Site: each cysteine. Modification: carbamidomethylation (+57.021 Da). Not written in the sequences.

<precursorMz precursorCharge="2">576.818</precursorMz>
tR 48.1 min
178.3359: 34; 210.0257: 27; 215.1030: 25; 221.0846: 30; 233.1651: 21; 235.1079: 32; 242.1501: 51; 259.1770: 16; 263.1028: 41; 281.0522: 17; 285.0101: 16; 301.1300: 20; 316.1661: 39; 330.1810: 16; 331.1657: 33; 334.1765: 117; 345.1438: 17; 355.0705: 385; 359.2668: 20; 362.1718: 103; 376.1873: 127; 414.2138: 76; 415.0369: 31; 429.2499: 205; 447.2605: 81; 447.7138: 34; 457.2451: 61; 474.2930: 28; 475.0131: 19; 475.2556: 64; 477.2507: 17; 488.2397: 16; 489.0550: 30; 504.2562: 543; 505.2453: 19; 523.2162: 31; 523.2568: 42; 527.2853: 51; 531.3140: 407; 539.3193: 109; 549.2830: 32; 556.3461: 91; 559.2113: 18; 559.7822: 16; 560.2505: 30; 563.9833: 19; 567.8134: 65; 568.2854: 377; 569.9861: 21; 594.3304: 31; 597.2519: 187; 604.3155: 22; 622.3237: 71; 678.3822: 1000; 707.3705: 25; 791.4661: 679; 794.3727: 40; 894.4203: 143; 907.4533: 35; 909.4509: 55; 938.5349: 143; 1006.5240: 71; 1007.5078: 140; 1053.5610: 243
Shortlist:
#1 VN[Deamidated]FLFGDIVK | tentative
#2 VN[Deamidated]FLFGDLVK | tentative
I/L variants: identical fragment masses.
Observed mass: 1151.621 Da
Explained peaks, assuming the first: {"215.1030": "b2+", "235.1079": "N[Deamidated]F-CO internal", "263.1028": "N[Deamidated]F internal", "334.1765": "a3+", "345.1438": "b3-NH3+", "359.2668": "y3+", "362.1718": "b3+", "376.1873": "N[Deamidated]FL internal", "447.2605": "a4+", "457.2451": "b4-H2O+", "474.2930": "y4+", "475.2556": "b4+", "523.2568": "N[Deamidated]FLF internal", "527.2853": "y9++", "531.3140": "y5+", "567.8134": "p-H2O++", "594.3304": "a5+", "604.3155": "b5-H2O+", "622.3237": "b5+", "678.3822": "y6+", "791.4661": "y7+", "794.3727": "b7+", "907.4533": "b8+", "938.5349": "y8+", "1006.5240": "b9+", "1053.5610": "y9+"}

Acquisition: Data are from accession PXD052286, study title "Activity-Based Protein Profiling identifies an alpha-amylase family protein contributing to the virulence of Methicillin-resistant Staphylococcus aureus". Sample: Staphylococcus aureus. Experimental condition: strain: USA300 JE2; material: cells; medium: tryptic soy agar with 100 mM MgCl2; time: 24 h growth; extract: streptavidin enrichment of probe-labelled proteins. The sample was digested using trypsin. Note that the data were acquired on LTQ Orbitrap with CID fragmentation.